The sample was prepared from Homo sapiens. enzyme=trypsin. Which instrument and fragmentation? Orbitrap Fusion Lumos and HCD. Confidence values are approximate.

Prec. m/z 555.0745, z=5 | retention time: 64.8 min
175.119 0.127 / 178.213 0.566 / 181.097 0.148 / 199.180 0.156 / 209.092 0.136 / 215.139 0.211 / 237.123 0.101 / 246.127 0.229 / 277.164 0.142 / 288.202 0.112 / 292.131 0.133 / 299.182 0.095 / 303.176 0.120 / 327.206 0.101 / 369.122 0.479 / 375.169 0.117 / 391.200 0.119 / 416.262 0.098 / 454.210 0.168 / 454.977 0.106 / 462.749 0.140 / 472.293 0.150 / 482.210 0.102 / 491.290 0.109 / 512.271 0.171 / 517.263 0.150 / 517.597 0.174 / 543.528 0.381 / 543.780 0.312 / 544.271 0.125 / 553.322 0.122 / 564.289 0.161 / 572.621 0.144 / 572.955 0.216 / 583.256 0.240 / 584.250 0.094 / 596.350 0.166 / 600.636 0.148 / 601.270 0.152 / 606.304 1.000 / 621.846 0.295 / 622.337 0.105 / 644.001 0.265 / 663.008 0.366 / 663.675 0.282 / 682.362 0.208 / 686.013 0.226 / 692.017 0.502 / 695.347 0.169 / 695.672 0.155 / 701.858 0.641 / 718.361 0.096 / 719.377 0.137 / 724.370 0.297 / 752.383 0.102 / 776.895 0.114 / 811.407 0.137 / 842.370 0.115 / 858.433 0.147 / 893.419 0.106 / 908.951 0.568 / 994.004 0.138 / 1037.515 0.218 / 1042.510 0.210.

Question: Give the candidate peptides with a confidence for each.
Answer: EPC[+57.0215]ITPSGITYDRK[+114.0429]DIEEHLQR 99%

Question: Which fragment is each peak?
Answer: y13³⁺ (606.304), y13²⁺ (908.951), y16³⁺ (692.017), b3-H2O (369.122), y15³⁺ (663.008), y17³⁺ (724.370), y14³⁺ (644.001), b5-H2O (583.256), y16²⁺ (1037.515), y12³⁺ 13C (572.955), internal IT (215.139), y5 (682.362), b5 (601.270), y12²⁺ (858.433), y12³⁺ (572.621), y4²⁺ (277.164), y7²⁺ (462.749), y15²⁺ (994.004), y10²⁺ (719.377), y6 (811.407), b2-H2O (209.092), y1 (175.119), y4 (553.322), y2 (303.176), internal C[+57.0215]IT (375.169), b8 (842.370), y11²⁺ (776.895), b4-H2O (482.210), y3 (416.262)

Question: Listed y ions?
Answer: y1, y2, y3, y4, y5, y6, y7, y10, y11, y12, y13, y14, y15, y16 and y17.

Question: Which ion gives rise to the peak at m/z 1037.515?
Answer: The identity of the m/z 1037.515 peak is y16²⁺: the last 16 residues (SGITYDRKDIEEHLQR), charge 2+.

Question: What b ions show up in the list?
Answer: b5 and b8.

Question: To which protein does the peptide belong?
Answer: E3 ubiquitin-protein ligase CHIP (STUB1, Q9UNE7), residues 242 to 263.